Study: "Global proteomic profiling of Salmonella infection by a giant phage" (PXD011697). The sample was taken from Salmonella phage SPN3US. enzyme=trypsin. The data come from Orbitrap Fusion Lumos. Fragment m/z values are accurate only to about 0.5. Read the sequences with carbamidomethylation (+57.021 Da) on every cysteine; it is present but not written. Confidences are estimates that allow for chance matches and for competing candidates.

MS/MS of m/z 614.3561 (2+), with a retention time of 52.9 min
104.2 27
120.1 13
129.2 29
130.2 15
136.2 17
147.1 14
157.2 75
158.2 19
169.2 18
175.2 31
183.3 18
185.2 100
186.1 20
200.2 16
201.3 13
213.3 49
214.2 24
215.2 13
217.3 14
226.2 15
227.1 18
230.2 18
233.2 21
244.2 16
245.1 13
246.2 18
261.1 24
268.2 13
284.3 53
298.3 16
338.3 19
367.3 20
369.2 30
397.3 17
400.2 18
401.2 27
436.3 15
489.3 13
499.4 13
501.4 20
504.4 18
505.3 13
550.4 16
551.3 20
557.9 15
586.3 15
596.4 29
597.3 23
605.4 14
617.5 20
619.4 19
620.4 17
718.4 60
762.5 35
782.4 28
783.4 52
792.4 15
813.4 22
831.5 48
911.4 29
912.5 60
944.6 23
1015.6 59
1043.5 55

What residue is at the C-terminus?
Arginine [R].

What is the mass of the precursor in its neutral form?
M = (m/z − 1.00728) × 2 = 1226.698 Da.

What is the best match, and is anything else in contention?
LVALLTQENAR
Estimated probability: 0.99

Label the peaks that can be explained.
m/z 185.2: a2
m/z 157.2: y1-H2O
m/z 718.4: y6
m/z 1015.6: y9
m/z 284.3: b3
m/z 213.3: b2
m/z 831.5: y7
m/z 175.2: y1
m/z 944.6: y8
m/z 617.5: y5
m/z 246.2: y2
m/z 397.3: b4
m/z 557.9: y10++
m/z 605.4: prec-H2O++
m/z 489.3: y4